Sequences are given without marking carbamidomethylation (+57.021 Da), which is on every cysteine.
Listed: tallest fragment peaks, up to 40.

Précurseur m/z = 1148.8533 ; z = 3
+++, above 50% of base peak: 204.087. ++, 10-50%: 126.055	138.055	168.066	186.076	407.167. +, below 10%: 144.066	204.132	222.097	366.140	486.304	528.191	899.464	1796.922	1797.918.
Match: unidentified

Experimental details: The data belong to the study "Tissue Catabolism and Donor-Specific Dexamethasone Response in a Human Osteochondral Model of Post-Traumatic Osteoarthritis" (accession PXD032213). Sample origin: Homo sapiens. Sample conditions: material: articular cartilage; clinical group: normal (Collins grade 0-1); treatment: no treatment; time: 21 days culture; medium: low-glucose phenol red-free DMEM. For digestion, trypsin was used. Mass spectrometer Q Exactive HF-X, fragmentation HCD.